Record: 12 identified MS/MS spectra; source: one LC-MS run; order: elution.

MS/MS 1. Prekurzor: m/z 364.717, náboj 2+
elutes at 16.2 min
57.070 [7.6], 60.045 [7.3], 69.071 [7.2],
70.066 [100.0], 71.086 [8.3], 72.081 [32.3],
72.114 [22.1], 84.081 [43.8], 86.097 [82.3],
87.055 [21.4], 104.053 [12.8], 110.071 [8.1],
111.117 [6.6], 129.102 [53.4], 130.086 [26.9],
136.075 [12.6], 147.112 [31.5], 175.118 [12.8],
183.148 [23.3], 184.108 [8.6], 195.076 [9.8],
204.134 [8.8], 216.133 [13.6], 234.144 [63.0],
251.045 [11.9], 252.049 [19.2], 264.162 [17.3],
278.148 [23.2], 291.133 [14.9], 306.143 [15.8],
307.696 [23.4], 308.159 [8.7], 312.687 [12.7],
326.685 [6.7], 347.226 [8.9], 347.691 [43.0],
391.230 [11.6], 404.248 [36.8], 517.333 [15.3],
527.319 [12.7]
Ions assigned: 147.112 (y1), 234.144 (y2), 347.226 (y3), 404.248 (y4), 517.333 (y5), 307.696 (y6^2+), 129.102 (y1-H2O), 130.086 (y1-NH3), 216.133 (y2-H2O), 195.076 (b2-NH3), 308.159 (b3-NH3), 87.055 (a1), 184.108 (a2), 60.045 (imm(S)), 70.066 (imm(P)), 84.081 (imm(K-NH3)), 86.097 (imm(L/I))
First choice: NPIGLSK (confidence 99%)

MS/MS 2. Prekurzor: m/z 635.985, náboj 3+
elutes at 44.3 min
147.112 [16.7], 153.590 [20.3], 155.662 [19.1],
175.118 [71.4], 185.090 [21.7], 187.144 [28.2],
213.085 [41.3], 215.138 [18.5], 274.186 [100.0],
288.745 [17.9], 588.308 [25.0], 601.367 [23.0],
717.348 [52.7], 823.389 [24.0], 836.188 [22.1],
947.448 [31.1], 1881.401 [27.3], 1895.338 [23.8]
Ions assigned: 175.118 (y1), 274.186 (y2), 601.367 (y5), 588.308 (b6), 717.348 (b7), 947.448 (b9)
First choice: RGSTSVETEEQTVIDVR (confidence 90%)

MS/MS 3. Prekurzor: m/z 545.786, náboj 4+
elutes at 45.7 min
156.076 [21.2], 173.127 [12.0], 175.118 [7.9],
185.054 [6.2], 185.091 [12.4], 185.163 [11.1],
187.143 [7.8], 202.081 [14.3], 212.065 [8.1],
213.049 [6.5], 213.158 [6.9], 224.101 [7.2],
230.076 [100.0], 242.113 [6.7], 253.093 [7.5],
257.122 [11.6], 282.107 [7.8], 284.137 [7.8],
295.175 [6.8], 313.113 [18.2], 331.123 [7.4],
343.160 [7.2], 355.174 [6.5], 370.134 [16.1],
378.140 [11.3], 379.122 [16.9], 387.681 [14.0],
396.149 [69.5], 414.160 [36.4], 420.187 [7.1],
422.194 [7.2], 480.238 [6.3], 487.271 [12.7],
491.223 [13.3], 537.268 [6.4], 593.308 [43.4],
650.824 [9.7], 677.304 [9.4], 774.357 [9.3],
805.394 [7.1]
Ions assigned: 175.118 (y1), 487.271 (y8^2+), 593.308 (y10^2+), 650.824 (y11^2+), 805.394 (y14^2+), 537.268 (y14^3+), 242.113 (b3-H2O)
First choice: GTTVIVATHDPDVMAQVNRR (confidence 90%)

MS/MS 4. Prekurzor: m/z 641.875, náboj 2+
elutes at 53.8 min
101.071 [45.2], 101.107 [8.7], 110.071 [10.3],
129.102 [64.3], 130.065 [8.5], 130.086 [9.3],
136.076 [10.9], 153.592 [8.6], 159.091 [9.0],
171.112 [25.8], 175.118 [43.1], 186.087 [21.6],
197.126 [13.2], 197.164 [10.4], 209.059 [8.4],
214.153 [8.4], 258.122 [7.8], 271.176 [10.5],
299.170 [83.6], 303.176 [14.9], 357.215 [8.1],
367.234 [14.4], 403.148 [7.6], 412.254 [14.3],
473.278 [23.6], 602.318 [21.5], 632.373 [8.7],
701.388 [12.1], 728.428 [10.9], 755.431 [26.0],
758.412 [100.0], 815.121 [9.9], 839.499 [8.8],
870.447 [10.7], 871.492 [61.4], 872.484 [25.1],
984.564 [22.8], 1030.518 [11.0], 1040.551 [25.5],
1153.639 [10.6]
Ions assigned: 175.118 (y1), 473.278 (y5), 602.318 (y6), 701.388 (y7), 758.412 (y8), 871.492 (y9), 984.564 (y10), 171.112 (b2), 299.170 (b3), 412.254 (b4), 271.176 (a3), 186.087 (int GQ), 101.071 (imm(Q))
First choice: IGQLLGVEGAAVR (confidence 99%)

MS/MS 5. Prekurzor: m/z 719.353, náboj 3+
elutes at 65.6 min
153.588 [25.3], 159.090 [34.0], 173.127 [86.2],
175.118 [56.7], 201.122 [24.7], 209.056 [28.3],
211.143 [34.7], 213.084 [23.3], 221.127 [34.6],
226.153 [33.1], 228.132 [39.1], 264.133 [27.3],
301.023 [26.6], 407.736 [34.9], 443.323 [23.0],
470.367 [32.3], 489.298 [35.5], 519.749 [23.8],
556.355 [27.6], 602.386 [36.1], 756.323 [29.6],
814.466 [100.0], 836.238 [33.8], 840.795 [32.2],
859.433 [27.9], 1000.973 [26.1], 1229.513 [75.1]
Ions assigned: 489.298 (y5), 602.386 (y6), 814.466 (y8), 407.736 (y8^2+), 756.323 (b6), 1229.513 (b11), 201.122 (y2-NH3)
First choice: GRYSYETGEADLPDIGLTAK (confidence 90%)

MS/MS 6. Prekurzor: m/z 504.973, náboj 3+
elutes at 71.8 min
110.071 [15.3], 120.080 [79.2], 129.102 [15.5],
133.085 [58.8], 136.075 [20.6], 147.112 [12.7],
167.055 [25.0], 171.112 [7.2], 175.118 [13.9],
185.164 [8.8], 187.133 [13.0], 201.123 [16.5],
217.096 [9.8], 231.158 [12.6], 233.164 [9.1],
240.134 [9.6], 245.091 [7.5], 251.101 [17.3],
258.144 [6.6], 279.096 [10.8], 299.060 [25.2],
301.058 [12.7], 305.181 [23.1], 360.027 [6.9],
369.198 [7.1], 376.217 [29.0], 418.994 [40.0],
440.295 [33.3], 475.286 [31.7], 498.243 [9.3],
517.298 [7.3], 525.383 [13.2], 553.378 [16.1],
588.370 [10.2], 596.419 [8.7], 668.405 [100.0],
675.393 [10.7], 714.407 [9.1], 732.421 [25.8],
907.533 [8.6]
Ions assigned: 147.112 (y1), 305.181 (y3), 376.217 (y4), 475.286 (y5), 588.370 (y6), 675.393 (y7), 732.421 (y8), 440.295 (b4), 553.378 (b5), 668.405 (b6), 129.102 (y1-H2O), 714.407 (y8-H2O), 120.080 (b2-NH3^2+), 907.533 (b9-H2O), 525.383 (a5), 171.112 (int LG), 201.123 (int SL), 240.134 (int LGS-H2O), 258.144 (int LGS)
First choice: RVIALDLGSLVAGTK (confidence 99%)

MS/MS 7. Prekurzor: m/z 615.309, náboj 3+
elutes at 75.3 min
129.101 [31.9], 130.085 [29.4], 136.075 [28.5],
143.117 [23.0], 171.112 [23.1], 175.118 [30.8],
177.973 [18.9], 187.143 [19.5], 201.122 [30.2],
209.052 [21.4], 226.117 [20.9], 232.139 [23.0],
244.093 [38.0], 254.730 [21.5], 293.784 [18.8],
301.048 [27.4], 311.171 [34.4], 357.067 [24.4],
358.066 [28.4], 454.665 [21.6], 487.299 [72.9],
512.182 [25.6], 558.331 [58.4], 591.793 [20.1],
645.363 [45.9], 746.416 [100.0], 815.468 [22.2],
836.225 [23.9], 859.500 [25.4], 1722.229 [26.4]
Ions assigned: 175.118 (y1), 232.139 (y2), 487.299 (y5), 558.331 (y6), 645.363 (y7), 746.416 (y8), 859.500 (y9), 244.093 (b3), 143.117 (int GI-CO), 171.112 (int GI)
First choice: ADGIEPDMGVITSAGVVGR (confidence 90%)

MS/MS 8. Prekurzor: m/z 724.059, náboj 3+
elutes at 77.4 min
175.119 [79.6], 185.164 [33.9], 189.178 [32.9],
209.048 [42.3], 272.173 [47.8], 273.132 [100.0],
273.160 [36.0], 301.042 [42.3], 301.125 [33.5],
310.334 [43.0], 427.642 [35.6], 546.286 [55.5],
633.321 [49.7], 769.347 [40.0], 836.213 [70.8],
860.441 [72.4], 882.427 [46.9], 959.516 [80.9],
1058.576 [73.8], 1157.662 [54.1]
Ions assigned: 175.119 (y1), 546.286 (y4), 633.321 (y5), 860.441 (y7), 959.516 (y8), 1058.576 (y9), 1157.662 (y10), 769.347 (b8-H2O), 882.427 (b9-H2O), 273.160 (a3)
First choice: QTADGSNLILVVVNLSPHHR (confidence 90%)

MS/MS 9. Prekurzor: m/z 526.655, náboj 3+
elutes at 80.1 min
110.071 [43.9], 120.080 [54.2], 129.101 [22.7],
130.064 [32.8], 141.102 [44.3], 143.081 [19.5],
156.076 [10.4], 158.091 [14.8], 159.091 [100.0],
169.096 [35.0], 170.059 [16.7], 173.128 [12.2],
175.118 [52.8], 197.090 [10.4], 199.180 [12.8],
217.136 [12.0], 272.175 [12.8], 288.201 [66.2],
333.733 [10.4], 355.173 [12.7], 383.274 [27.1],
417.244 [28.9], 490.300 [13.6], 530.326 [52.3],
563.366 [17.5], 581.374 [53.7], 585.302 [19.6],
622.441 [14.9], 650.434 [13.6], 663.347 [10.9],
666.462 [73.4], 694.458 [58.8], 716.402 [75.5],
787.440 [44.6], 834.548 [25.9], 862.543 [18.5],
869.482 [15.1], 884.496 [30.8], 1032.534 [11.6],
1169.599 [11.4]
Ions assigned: 175.118 (y1), 288.201 (y2), 417.244 (y3), 530.326 (y4), 716.402 (y5), 787.440 (y6), 884.496 (y7), 383.274 (b3), 581.374 (b5), 694.458 (b6), 862.543 (b8), 158.091 (y1-NH3), 563.366 (b5-H2O), 199.180 (a2), 666.462 (a6), 834.548 (a8), 141.102 (int PA-CO), 169.096 (int PA), 355.173 (int PAW), 159.091 (imm(W))
First choice: LLRPTIPAWIELR (confidence 99%)

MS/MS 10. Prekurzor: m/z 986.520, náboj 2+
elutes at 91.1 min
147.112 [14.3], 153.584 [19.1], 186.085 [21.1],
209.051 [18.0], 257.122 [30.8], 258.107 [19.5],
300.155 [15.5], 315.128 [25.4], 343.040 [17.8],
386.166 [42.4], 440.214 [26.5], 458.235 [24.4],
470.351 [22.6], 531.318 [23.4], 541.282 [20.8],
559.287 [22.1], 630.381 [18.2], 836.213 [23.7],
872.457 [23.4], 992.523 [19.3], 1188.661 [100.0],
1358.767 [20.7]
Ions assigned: 147.112 (y1), 531.318 (y5), 630.381 (y6), 1188.661 (y11), 1358.767 (y13), 257.122 (b3), 386.166 (b4), 186.085 (int GQ), 258.107 (int QE), 300.155 (int EGI), 315.128 (int GQE), 559.287 (int PVFNT)
First choice: AGQEVEGIPVFNTVVDAVK (confidence 90%)

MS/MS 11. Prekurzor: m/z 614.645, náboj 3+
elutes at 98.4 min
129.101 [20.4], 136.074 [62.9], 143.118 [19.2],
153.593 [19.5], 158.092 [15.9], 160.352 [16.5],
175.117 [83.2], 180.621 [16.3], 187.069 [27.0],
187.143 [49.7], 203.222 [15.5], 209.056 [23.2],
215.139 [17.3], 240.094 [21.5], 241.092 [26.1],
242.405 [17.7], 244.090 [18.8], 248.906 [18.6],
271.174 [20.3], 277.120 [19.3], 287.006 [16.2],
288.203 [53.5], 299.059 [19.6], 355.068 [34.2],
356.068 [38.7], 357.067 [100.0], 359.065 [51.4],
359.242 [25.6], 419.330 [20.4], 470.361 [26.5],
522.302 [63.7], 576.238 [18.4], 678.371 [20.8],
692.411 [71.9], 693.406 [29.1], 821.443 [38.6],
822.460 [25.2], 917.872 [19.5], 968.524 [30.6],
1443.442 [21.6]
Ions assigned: 175.117 (y1), 288.203 (y2), 359.242 (y3), 522.302 (y4), 692.411 (y6), 821.443 (y7), 968.524 (y8), 215.139 (b2), 158.092 (y1-NH3), 271.174 (y2-NH3), 187.143 (a2), 187.069 (int GE), 244.090 (int GEG), 277.120 (int FE), 136.074 (imm(Y))
First choice: TLSGEGESLFEGIYALR (confidence 99%)

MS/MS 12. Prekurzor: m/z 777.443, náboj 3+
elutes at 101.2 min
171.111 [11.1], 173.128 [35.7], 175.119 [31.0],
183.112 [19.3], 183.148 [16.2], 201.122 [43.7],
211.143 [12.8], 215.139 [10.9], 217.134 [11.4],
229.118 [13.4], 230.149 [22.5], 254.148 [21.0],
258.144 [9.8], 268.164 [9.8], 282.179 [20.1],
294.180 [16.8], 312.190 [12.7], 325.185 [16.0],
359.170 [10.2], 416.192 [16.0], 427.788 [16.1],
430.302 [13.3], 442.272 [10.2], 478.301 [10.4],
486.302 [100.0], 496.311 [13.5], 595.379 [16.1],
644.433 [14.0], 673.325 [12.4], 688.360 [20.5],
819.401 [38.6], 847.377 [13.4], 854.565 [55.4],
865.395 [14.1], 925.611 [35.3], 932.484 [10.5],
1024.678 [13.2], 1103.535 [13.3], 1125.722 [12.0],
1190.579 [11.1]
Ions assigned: 430.302 (y4), 644.433 (y6), 854.565 (y8), 427.788 (y8^2+), 925.611 (y9), 1024.678 (y10), 1125.722 (y11), 201.122 (b2), 865.395 (b8), 183.112 (b2-H2O), 282.179 (b3-H2O), 847.377 (b8-H2O), 173.128 (a2), 268.164 (int VAP), 294.180 (int PLT-H2O), 312.190 (int PLT), 496.311 (int PLTIA), 595.379 (int PLTIAV)
First choice: VTVEYSGEVAGLTVAPLTIAVLK (confidence 90%)

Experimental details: Taxon: Nitrospira moscoviensis. Recorded for this sample: run type: fraction series; strain: M-1; genome: NZ_CP011801.1; material: cells; medium: NOB mineral salts medium with nitrite; setting: membrane bioreactor, steady state; extract: soluble protein fraction, high pH reversed-phase fractionated; fraction: high pH fraction 8. Enzyme: trypsin. MS/MS acquired on Q Exactive.